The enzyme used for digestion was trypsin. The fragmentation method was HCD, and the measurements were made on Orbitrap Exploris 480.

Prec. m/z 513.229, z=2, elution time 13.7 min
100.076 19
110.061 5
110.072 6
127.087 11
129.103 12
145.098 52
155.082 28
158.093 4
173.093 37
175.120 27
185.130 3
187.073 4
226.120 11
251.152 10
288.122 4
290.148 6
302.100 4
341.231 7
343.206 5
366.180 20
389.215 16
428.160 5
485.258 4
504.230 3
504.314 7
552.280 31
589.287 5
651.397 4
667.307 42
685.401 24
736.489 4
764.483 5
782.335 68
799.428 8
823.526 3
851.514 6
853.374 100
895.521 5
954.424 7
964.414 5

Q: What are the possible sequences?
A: ATADDYVDR
Confidence: highly likely

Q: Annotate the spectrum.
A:
mz,ion
145.098,a2
155.082,b2-H2O
158.093,y1-NH3
173.093,b2
175.120,y1
187.073,internal AD
226.120,b3-H2O
288.122,internal TAD
290.148,y2
302.100,internal ADD
389.215,y3
504.230,prec-H2O++
552.280,y4
667.307,y5
782.335,y6
853.374,y7
954.424,y8